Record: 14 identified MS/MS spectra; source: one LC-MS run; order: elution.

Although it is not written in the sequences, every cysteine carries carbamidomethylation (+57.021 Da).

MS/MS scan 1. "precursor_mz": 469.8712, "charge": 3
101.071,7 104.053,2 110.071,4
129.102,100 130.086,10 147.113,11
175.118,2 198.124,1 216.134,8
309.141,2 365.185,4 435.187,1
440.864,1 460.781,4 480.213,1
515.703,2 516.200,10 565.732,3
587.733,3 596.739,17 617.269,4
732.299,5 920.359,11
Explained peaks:
- imm. Q, 101.071
- imm. M, 104.053
- imm. H, 110.071
- y_1-H2O, 129.102
- y_1-NH3, 130.086
- y_1, 147.113
- b_2-H2O, 198.124
- b_2, 216.134
- y_5^2+, 309.141
- y_3, 365.185
- y_4, 480.213
- y_9-H2O^2+, 515.703
- y_9-NH3^2+, 516.200
- b_11^2+, 565.732
- y_11-H2O^2+, 587.733
- y_11^2+, 596.739
- y_5, 617.269
- y_6, 732.299
- y_8, 920.359
Call: SKGSQGMDHDSMK
Probability: 99%
PTMs: none
Precursor error: -0.1 ppm
Bonds covered: 8 of 12
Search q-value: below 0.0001
Protein match: Metal-binding protein (PP_5732, A0A140FWT6)
Protein's organism: Pseudomonas putida
Order not fixed by the main ion series: S1-K2, G3-Q5, G6-M7

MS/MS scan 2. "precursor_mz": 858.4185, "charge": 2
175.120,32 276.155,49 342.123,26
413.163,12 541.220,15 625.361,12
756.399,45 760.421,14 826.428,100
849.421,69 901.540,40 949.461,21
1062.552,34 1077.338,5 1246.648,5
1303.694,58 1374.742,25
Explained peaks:
- y_2, 276.155
- b_3, 342.123
- b_4, 413.163
- b_6, 541.220
- y_16^2+, 756.399
- p-CH4SO^2+, 826.428
- p-H2O^2+, 849.421
- y_10, 949.461
- y_11, 1062.552
- y_13, 1246.648
- y_14, 1303.694
- y_15, 1374.742
Call: M[Oxidation]GHAGAIISGGKGTADEK
Probability: 90%
PTMs: oxidation on M1
Precursor error: -4.9 ppm
Bonds covered: 8 of 17
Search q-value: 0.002
Protein match: Succinate--CoA ligase [ADP-forming] subunit alpha (sucD, Q88FB3)
Protein's organism: Pseudomonas putida
Order not fixed by the main ion series: M1-G2, S9-D16, E17-K18

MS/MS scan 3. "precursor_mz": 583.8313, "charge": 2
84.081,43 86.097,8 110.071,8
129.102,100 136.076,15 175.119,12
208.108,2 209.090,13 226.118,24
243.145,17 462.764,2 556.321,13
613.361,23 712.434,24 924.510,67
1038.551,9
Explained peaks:
- imm. K-NH3, 84.081
- imm. L/I, 86.097
- y_1, 175.119
- b_2-NH3, 226.118
- b_2, 243.145
- y_8^2+, 462.764
- y_5, 613.361
- y_6, 712.434
- y_8, 924.510
- y_9, 1038.551
Call: KNPDVPELVR
Probability: 99%
PTMs: none
Precursor error: +2.2 ppm
Bonds covered: 5 of 9
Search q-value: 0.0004
Protein match: Argininosuccinate lyase (argH, P59618)
Protein's organism: Pseudomonas putida
Order not fixed by the main ion series: P3-D4, P6-V9

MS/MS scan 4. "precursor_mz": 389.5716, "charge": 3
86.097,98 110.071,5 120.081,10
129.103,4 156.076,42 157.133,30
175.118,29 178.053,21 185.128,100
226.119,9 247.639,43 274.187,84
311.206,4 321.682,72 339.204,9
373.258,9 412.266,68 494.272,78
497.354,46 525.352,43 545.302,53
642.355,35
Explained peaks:
- imm. L/I, 86.097
- b_2-NH3^2+, 120.081
- y_1, 175.118
- y_2, 274.187
- y_6^2+, 321.682
- y_3, 373.258
- b_4, 412.266
- a_5, 497.354
- b_5, 525.352
- y_5, 545.302
- y_6, 642.355
Call: RVVGLPGDVVR
Probability: 99%
PTMs: none
Precursor error: -0.1 ppm
Bonds covered: 6 of 10
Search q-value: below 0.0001
Protein match: Signal peptidase I (lepB, Q88MY6)
Protein's organism: Pseudomonas putida
Order not fixed by the main ion series: R1-G4, G7-D8

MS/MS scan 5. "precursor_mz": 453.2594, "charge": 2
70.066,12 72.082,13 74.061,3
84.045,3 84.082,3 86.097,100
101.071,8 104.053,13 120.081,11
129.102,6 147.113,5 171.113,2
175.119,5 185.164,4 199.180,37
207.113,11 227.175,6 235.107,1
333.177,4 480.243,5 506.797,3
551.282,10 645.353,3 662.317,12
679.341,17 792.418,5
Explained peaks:
- imm. E-H2O, 84.045
- imm. K-NH3, 84.082
- imm. L/I, 86.097
- imm. Q, 101.071
- imm. F, 120.081
- y_1-H2O, 129.102
- y_1, 147.113
- a_2, 199.180
- b_2, 227.175
- y_3, 333.177
- y_4, 480.243
- y_5, 551.282
- y_6-NH3, 662.317
- y_6, 679.341
- y_7, 792.418
Call: LLQAFGEK
Probability: 99%
PTMs: none
Precursor error: +2.7 ppm
Bonds covered: 6 of 7
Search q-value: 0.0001
Protein match: Tryptophan 2-monooxygenase (PP_4983, Q88D45)
Protein's organism: Pseudomonas putida
Order not fixed by the main ion series: G6-E7

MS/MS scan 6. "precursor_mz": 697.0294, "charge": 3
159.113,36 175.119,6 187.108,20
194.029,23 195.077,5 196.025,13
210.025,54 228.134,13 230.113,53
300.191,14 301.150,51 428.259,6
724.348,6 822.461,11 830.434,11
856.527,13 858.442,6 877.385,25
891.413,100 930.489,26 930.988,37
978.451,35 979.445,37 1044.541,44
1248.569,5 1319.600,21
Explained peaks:
- y_1, 175.119
- b_2, 230.113
- internal SIV, 300.191
- y_13^2+, 724.348
- y_15^2+, 830.434
- y_7, 877.385
- y_17^2+, 930.489
- y_17^2+ M+1, 930.988
- y_11, 1248.569
- y_12, 1319.600
Call: TQSIVIKANSGLSDEEIER
Probability: 90%
PTMs: none
Precursor error: -1.7 ppm
Bonds covered: 7 of 18
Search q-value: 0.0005
Protein match: Chaperone protein DnaK (dnaK, Q88DU2)
Protein's organism: Pseudomonas putida
Order not fixed by the main ion series: T1-Q2, S3-I4, V5-I6, N9-L12, S13-E18

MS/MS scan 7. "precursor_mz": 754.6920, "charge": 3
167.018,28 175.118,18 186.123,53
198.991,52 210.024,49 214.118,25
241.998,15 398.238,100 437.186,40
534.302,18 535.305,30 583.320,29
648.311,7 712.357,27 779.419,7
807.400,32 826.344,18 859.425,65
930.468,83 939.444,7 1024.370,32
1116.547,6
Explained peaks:
- a_2, 186.123
- b_2, 214.118
- y_4, 398.238
- y_6, 583.320
- y_7, 712.357
- y_8, 859.425
- y_9, 930.468
- y_11, 1116.547
Call: NVEGGELFDGQSVAFEGQPGPK
Probability: 90%
PTMs: none
Precursor error: -2.6 ppm
Bonds covered: 7 of 21
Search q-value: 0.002
Protein match: Cold shock DNA-binding domain protein (PP_0636, Q88Q61)
Protein's organism: Pseudomonas putida
Order not fixed by the main ion series: N1-V2, E3-Q11, S12-V13, G17-Q18, P19-K22

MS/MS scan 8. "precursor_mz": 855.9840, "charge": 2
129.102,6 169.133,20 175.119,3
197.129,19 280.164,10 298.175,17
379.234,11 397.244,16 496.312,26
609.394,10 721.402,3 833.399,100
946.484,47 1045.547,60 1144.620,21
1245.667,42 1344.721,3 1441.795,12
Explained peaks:
- internal VP-CO, 169.133
- y_1, 175.119
- internal VP, 197.129
- internal PVT-H2O, 280.164
- internal PVT, 298.175
- internal VPVT, 397.244
- internal PVTVV, 496.312
- internal PVTVVI, 609.394
- y_13^2+, 721.402
- y_7, 833.399
- y_8, 946.484
- y_9, 1045.547
- y_10, 1144.620
- y_11, 1245.667
- y_13, 1441.795
Call: LGVPVTVVIPETTTER
Probability: 99%
PTMs: none
Precursor error: -1.7 ppm
Bonds covered: 7 of 15
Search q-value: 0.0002
Protein match: L-serine ammonia-lyase (PP_2930, Q88IR9)
Protein's organism: Pseudomonas putida
Order not fixed by the main ion series: L1-V3, P4-V5, P10-E15

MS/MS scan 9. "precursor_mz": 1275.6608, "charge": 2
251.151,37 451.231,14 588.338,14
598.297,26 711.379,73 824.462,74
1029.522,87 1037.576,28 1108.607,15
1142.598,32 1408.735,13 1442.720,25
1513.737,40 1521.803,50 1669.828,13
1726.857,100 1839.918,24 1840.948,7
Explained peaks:
- b_2, 251.151
- b_4, 451.231
- y_6, 588.338
- b_5, 598.297
- b_6, 711.379
- b_7, 824.462
- y_10, 1029.522
- b_10, 1037.576
- b_11, 1108.607
- y_11, 1142.598
- b_14, 1408.735
- y_14, 1442.720
- y_15, 1513.737
- b_15, 1521.803
- y_17, 1669.828
- y_18, 1726.857
- y_19, 1839.918
Call: HLAEFLIGGVAGQDLPQSEGADVVK
Probability: 90%
PTMs: none
Precursor error: -2.2 ppm
Bonds covered: 11 of 24
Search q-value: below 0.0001
Protein match: Arginine deiminase (arcA, Q88P52)
Protein's organism: Pseudomonas putida
Order not fixed by the main ion series: H1-L2, A3-E4, G9-V10, G12-D14, P16-E19, G20-K25

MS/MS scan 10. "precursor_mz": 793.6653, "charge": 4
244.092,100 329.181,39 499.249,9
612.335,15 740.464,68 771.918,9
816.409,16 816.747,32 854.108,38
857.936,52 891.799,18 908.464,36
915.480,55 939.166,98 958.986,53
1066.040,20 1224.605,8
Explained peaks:
- b_3, 244.092
- b_6, 499.249
- b_7, 612.335
- y_6, 740.464
- y_13^2+, 771.918
- y_22^3+, 816.409
- y_22^3+ M+1, 816.747
- y_23^3+, 854.108
- y_15^2+, 857.936
- y_24^3+, 891.799
- y_16^2+, 908.464
- y_25^3+, 915.480
- y_26^3+, 939.166
- y_17^2+, 958.986
- y_19^2+, 1066.040
Call: AGDIAALIGMKDVTTGDTLCNADKPIILER
Probability: 90%
PTMs: only the fixed ones
Precursor error: +0.2 ppm
Bonds covered: 12 of 29
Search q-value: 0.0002
Protein match: Elongation factor G 1 (fusA, Q88QN8)
Protein's organism: Pseudomonas putida
Order not fixed by the main ion series: A1-D3, G9-K11, D12-V13, G16-D17, T18-K24, P25-R30

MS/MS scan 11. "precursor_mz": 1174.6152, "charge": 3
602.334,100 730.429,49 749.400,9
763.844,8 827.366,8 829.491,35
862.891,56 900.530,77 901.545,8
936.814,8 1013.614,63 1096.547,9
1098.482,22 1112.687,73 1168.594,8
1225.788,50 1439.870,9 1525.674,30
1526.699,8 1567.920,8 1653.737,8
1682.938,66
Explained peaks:
- y_5, 602.334
- y_6, 730.429
- b_7, 749.400
- y_7, 829.491
- y_8, 900.530
- y_9, 1013.614
- y_10, 1112.687
- p-H2O^3+, 1168.594
- y_11, 1225.788
- y_13, 1439.870
- y_15, 1567.920
- y_16, 1682.938
Call: IQAEHGIETFESNAQAIDGADVIVLAVKPQVMK
Probability: 90%
PTMs: none
Precursor error: +0.1 ppm
Bonds covered: 11 of 32
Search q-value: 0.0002
Protein match: Pyrroline-5-carboxylate reductase (proC, A0AAW4BPN2)
Protein's organism: Pseudomonas putida
Order not fixed by the main ion series: I1-I7, E8-I17, G19-A20, D21-V22, P29-K33

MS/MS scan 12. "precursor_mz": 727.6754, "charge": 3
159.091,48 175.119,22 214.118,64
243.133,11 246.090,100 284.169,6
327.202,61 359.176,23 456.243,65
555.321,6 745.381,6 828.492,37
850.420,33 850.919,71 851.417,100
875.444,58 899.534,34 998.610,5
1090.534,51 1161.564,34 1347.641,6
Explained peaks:
- imm. W, 159.091
- b_2, 246.090
- y_2, 284.169
- internal NIV, 327.202
- b_3, 359.176
- y_7, 875.444
- y_10, 1090.534
- y_11, 1161.564
- y_12, 1347.641
Call: MNIVNMMWAGGTPYMSIHK
Probability: 90%
PTMs: none
Precursor error: +0.2 ppm
Bonds covered: 7 of 18
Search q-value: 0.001
Protein match: Glycosyl transferase (PP_4938, Q88D89)
Protein's organism: Pseudomonas putida
Order not fixed by the main ion series: M1-N2, V4-M7, G10-T12, P13-I17, H18-K19

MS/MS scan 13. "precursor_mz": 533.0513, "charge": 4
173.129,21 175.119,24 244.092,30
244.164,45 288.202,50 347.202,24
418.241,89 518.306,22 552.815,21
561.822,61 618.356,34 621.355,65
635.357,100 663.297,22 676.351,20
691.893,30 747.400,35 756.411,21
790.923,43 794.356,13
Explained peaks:
- y_1, 175.119
- y_3, 347.202
- y_4, 418.241
- b_9^2+, 518.306
- b_10-H2O^2+, 552.815
- b_10^2+, 561.822
- y_6, 618.356
- b_11^2+, 635.357
- b_12^2+, 691.893
- y_7, 747.400
- b_14-H2O^2+, 790.923
Call: GRRPNLVLESFLESLAATR
Probability: 90%
PTMs: none
Precursor error: +0.4 ppm
Bonds covered: 8 of 18
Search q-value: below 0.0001
Protein match: Transcriptional regulator, LysR family (PP_0595, Q88Q99)
Protein's organism: Pseudomonas putida
Order not fixed by the main ion series: G1-E9, S14-L15, A17-T18

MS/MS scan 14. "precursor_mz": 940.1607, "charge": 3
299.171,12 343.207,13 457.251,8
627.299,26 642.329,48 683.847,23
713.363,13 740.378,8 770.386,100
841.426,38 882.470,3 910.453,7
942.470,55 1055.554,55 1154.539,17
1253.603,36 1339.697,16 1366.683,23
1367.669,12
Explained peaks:
- internal AQV, 299.171
- y_3, 343.207
- y_4, 457.251
- y_6, 642.329
- y_7, 713.363
- y_8, 770.386
- y_9, 841.426
- b_9, 910.453
- y_10, 942.470
- y_11, 1055.554
- b_11, 1154.539
- b_12, 1253.603
- y_14, 1339.697
- b_13, 1366.683
Call: QTGLDPAQVDEVILGQVLTAGAGQNPAR
Probability: 90%
PTMs: none
Precursor error: -0.6 ppm
Bonds covered: 13 of 27
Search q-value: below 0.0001
Protein match: Acetyl-CoA acetyltransferase (yqeF, Q88E32)
Protein's organism: Pseudomonas putida
Order not fixed by the main ion series: Q1-V9, D10-E11, G15-V17, G23-Q24, P26-R28

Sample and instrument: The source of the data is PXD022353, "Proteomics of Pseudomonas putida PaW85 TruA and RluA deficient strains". Sample: Pseudomonas putida KT2440. Enzyme used for proteolysis: trypsin. The instrument in this experiment was LTQ Orbitrap XL.